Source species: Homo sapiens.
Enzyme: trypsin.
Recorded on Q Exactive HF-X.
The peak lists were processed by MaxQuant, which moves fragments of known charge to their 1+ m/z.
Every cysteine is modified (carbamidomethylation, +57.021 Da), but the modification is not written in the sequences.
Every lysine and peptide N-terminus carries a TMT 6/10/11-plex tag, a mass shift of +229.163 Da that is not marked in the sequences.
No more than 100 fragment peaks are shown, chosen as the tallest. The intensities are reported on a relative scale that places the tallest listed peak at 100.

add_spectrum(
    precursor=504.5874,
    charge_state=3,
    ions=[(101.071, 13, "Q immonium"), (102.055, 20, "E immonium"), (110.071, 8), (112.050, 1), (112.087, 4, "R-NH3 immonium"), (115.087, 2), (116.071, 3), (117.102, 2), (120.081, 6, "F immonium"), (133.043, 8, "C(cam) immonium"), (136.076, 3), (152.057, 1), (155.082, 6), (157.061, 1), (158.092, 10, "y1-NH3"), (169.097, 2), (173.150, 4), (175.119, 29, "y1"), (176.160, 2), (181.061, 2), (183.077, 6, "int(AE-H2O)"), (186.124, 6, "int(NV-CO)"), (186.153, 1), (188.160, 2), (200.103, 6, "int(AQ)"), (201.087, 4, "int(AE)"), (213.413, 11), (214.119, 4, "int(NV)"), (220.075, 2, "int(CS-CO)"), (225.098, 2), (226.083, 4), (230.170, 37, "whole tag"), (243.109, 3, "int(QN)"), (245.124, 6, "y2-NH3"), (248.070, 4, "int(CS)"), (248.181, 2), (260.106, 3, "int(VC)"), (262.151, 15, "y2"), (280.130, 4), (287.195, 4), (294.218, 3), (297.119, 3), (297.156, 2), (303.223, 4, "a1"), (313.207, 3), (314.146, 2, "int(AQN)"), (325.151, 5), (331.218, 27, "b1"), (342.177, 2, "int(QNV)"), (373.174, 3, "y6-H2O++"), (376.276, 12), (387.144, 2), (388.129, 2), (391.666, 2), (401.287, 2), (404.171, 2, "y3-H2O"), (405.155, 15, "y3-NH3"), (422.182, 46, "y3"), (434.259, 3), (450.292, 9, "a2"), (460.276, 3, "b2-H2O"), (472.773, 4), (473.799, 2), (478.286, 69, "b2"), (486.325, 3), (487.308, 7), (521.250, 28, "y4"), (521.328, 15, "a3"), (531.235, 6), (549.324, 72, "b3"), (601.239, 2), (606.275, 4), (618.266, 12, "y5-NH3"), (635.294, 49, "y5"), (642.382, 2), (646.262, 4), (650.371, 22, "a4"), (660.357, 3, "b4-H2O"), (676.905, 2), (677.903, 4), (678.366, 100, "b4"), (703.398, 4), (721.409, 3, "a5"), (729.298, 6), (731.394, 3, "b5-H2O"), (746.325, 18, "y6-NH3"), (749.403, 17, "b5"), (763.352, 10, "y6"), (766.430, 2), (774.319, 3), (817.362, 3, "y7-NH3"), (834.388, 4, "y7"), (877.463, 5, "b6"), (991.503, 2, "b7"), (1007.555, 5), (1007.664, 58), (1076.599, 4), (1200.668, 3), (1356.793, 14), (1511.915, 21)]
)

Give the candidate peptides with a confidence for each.
TFAEAQNVCSR
Conf.: high

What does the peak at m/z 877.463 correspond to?
That's b6 at m/z 877.463, in other words the first 6 residues (TFAEAQ), charge 1+.

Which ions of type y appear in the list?
y1, y2, y3, y4, y5, y6 and y7.

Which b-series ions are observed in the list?
b1, b2, b3, b4, b5, b6 and b7.